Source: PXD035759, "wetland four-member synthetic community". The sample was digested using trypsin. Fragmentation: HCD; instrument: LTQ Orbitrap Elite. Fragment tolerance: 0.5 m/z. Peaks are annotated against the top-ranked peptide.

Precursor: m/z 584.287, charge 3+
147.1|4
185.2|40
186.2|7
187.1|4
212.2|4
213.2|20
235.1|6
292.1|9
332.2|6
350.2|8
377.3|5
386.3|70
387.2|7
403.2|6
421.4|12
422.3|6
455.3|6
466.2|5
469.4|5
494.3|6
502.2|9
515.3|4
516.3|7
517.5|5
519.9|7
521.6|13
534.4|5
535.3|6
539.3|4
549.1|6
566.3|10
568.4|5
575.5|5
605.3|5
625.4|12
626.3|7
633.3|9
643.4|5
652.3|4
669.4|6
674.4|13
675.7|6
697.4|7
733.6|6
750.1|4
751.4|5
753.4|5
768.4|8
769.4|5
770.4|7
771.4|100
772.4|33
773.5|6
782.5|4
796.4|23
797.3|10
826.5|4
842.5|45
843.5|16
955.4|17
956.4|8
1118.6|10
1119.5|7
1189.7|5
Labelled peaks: y1+ +K (147.1), y4+ +SHM (502.2), y6+ +GD (674.4), y7+ +P (771.4), y7++ (386.3), y8+ +A (842.5), y8++ (421.4), y9+ +I (955.4), y10+ +Y (1118.6), y11+ +A (1189.7), y15++ (826.5), b2+ +VL (213.2), b6+ (633.3), b7+ +Y (796.4), b8++ +I (455.3), b10++ +AP (539.3), b12++ +GD (625.4), y7-H2O+ (753.4), a2+ (185.2), a6+ (605.3), a7+ (768.4), y7+ M+1 (772.4), b7+ M+1 (797.3), y8+ M+1 (843.5), y9+ M+1 (956.4), y10+ M+1 (1119.5)
Peptide: VLEGYAYIAPGDSHMK
How sure: 0.99
Competing matches: nothing close
Share of listed intensity explained: 68%
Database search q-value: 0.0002
Protein match: Protein-glutamate methylesterase/protein-glutamine glutaminase (cheB, B8I3N1)
Residues the ladder does not order: E3-Y5, G11-D12, S13-M15